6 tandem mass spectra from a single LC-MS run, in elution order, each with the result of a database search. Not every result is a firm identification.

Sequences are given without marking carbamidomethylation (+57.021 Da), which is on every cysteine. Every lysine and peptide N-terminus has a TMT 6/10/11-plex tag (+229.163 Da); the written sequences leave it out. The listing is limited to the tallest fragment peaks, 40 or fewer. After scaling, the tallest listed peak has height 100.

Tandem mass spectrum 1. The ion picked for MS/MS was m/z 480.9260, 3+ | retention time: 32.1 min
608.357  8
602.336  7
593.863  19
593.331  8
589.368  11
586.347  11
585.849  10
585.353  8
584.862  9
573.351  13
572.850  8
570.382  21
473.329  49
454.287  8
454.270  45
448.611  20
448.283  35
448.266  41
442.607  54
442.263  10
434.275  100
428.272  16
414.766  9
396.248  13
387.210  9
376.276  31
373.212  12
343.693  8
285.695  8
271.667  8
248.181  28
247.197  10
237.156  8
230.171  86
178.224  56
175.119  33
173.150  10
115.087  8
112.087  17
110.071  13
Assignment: SRS[Phospho]GSSPPK [55%] or S[Phospho]RSGSSPPK [25%] or SRSGS[Phospho]SPPK [15%] or SRSGSS[Phospho]PPK [5%]
The fragments leave the site open.
Ions assigned (best match):
| m/z | ion |
|---|---|
| 376.28 | y1 |
| 473.33 | y2 |
| 570.38 | y3 |
| 285.70 | y3 2+ |
| 237.16 | b2 2+ |
| 271.67 | b3-H3PO4 2+ |
| 343.69 | b5-H3PO4 2+ |
| 387.21 | b6-H3PO4 2+ |
| 448.27 | precursor-H3PO4 3+ |
| 112.09 | R-NH3 immonium |
| 230.17 | whole tag |

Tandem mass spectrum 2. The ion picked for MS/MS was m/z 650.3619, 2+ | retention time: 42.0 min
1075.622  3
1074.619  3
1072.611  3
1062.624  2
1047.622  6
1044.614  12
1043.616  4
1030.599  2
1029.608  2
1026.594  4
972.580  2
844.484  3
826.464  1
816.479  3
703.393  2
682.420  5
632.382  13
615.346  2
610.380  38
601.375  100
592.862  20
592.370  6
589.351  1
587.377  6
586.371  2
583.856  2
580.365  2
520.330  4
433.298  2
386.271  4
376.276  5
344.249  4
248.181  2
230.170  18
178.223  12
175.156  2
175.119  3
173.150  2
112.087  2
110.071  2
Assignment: RINS[Phospho]SGK [98%]
Ions assigned:
| m/z | ion |
|---|---|
| 376.28 | y1 |
| 433.30 | y2 |
| 520.33 | y3 |
| 386.27 | b1 |
| 589.35 | y4-H3PO4 |
| 703.39 | y5-H3PO4 |
| 816.48 | y6-H3PO4 |
| 682.42 | b4-H3PO4 |
| 826.46 | b6-H3PO4 |
| 601.38 | precursor-H3PO4 2+ |
| 112.09 | R-NH3 immonium |
| 230.17 | whole tag |

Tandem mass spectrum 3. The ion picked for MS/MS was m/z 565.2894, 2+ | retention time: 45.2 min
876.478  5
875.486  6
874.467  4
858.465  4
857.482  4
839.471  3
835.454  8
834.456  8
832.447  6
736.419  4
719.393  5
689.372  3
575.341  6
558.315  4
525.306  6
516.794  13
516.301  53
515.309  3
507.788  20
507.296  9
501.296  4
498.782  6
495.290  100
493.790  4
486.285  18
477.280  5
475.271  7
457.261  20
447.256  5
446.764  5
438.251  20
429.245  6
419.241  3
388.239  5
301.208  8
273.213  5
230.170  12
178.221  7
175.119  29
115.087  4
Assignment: ASS[Phospho]PFRR [98%]
Ions assigned:
| m/z | ion |
|---|---|
| 175.12 | y1 |
| 575.34 | y4 |
| 301.21 | b1 |
| 388.24 | b2 |
| 558.32 | y4-NH3 |
| 457.26 | b3-H3PO4 |
| 857.48 | b6-H3PO4 |
| 429.25 | b6-H3PO4 2+ |
| 273.21 | a1 |
| 516.30 | precursor-H3PO4 2+ |
| 230.17 | whole tag |

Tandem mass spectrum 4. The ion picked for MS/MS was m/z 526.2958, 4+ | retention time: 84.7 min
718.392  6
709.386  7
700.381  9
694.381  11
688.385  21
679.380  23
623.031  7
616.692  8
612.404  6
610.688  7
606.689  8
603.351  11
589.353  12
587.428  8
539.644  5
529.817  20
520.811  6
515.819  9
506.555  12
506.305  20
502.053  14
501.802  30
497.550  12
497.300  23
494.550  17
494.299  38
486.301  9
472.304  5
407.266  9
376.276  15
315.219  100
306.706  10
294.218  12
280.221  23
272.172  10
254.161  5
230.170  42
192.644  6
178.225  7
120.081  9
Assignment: KPEASSFST[Phospho]PRK [85%] or KPEASSFS[Phospho]TPRK [10%]
The fragments leave the site open.
Ions assigned (best match):
| m/z | ion |
|---|---|
| 376.28 | y1 |
| 315.22 | y3 2+ |
| 587.43 | b1 |
| 294.22 | b1 2+ |
| 407.27 | b3 2+ |
| 486.30 | b5 2+ |
| 529.82 | b6 2+ |
| 603.35 | b7 2+ |
| 612.40 | y3-NH3 |
| 306.71 | y3-NH3 2+ |
| 709.39 | y11-H3PO4 2+ |
| 520.81 | b6-H2O 2+ |
| 688.39 | b9-H3PO4 2+ |
| 501.80 | precursor-H3PO4 4+ |
| 254.16 | internal PR |
| 120.08 | F immonium |
| 230.17 | whole tag |
| 502.05 | precursor-H3PO4 4+ isotope |

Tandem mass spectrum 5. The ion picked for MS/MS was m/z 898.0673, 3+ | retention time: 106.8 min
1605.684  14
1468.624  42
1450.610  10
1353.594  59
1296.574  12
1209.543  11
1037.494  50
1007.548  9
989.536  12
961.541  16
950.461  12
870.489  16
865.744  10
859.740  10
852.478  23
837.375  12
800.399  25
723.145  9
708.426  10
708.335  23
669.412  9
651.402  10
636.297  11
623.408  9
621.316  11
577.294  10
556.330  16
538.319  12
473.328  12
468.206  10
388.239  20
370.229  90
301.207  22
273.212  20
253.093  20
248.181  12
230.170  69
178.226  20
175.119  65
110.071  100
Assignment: AS[Phospho]PALGSGHHDGSGDSLEMSSLDR [98%]
Ions assigned:
| m/z | ion |
|---|---|
| 175.12 | y1 |
| 577.29 | y5 |
| 708.34 | y6 |
| 837.38 | y7 |
| 1037.49 | y9 |
| 1209.54 | y11 |
| 1296.57 | y12 |
| 1353.59 | y13 |
| 1468.62 | y14 |
| 1605.68 | y15 |
| 301.21 | b1 |
| 468.21 | b2 |
| 636.30 | b4 |
| 950.46 | b8 |
| 1450.61 | y14-H2O |
| 370.23 | b2-H3PO4 |
| 538.32 | b4-H3PO4 |
| 651.40 | b5-H3PO4 |
| 708.43 | b6-H3PO4 |
| 852.48 | b8-H3PO4 |
| 989.54 | b9-H3PO4 |
| 621.32 | b11-H3PO4 2+ |
| 273.21 | a1 |
| 253.09 | internal HD |
| 110.07 | H immonium |
| 230.17 | whole tag |

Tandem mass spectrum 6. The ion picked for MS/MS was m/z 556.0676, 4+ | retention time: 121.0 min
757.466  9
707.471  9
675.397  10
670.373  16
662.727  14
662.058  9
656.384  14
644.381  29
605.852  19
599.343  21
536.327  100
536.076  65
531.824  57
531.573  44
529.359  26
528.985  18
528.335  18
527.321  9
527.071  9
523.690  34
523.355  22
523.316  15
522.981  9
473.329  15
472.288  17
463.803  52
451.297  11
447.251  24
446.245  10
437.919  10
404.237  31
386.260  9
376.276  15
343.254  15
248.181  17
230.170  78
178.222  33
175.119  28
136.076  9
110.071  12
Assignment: LVDSLSQRS[Phospho]PKPSLR [85%] or LVDSLS[Phospho]QRSPKPSLR [5%]
The fragments leave the site open.
Ions assigned (best match):
| m/z | ion |
|---|---|
| 175.12 | y1 |
| 472.29 | y4 |
| 463.80 | y6 2+ |
| 343.25 | b1 |
| 644.38 | b4 |
| 757.47 | b5 |
| 599.34 | b9-H3PO4 2+ |
| 529.36 | a3 |
| 531.57 | precursor-H3PO4 4+ |
| 230.17 | whole tag |
| 531.82 | precursor-H3PO4 4+ isotope |

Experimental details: Taxon: Mus musculus. Phosphoproteomic comparison of IRE1 knockout mouse embryonic fibroblasts with knockout cells re-expressing HA-tagged IRE1, grown in 25 mM glucose medium. Biological replicates of both genotypes were TMT-labelled, pooled and analysed in a single multiplexed run after phosphopeptide enrichment. Lysis, trypsin digestion, TMT labelling, pooling, Fe-NTA phosphopeptide enrichment; nanoLC C18 180 min gradient on Orbitrap Fusion Lumos, DDA with HCD MS2 in Orbitrap. Conditions of this sample: strain: mouse embryonic fibroblasts; material: cells; medium: 25 mM glucose medium; extract: Fe-NTA phosphopeptide enrichment; mixed genotypes: IRE1 knockout and IRE1 knockout with IRE1-HA re-expression. The proteins had been digested by trypsin. Spectra from Orbitrap Fusion Lumos, fragmentation method HCD.